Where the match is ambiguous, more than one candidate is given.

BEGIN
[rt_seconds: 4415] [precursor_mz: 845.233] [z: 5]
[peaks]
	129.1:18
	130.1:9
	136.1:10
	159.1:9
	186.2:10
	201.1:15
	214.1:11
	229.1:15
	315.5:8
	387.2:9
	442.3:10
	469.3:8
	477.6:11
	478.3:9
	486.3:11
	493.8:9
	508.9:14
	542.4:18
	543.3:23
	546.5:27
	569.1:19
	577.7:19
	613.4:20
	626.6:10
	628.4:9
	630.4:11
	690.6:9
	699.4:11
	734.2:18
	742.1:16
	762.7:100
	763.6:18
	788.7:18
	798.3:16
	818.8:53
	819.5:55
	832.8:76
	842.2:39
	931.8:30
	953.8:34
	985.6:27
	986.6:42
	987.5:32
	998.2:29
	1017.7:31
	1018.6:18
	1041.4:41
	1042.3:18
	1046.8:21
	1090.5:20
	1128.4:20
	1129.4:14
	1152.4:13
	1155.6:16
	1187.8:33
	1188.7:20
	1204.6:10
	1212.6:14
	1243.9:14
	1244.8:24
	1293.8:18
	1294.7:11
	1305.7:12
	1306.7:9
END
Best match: NVAHNSLM[Oxidation]AM[Oxidation]AEETGEHLYWGLVLGSQDKVVLRPTAPR (prob. 90%)
Mods: oxidation on M8 and oxidation on M10
Molecular formula: C184H293N53O57S2
Intensity explained: 35%
Bond coverage: 16 of 37
What each peak is: 136.1 -> imm. Y | 159.1 -> imm. W | 186.2 -> a2 | 214.1 -> b2 | 442.3 -> b8++ | 569.1 -> y10++ | 626.6 -> y11++ | 690.6 -> y12++ | 734.2 -> y13++ | 762.7 -> y14++ | 931.8 -> y25+++ | 953.8 -> y18++ | 1017.7 -> y27+++ | 1041.4 -> y28+++ | 1046.8 -> y19++ | 1090.5 -> y29+++ | 1128.4 -> y20++ | 1155.6 -> b11-NH3 | 1187.8 -> b21++ | 1293.8 -> b23++

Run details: The biological material was derived from Mus musculus. Proteins were cut into peptides with trypsin. Instrument: Orbitrap Fusion; fragmentation: HCD. Fragment tolerance: 0.5 m/z.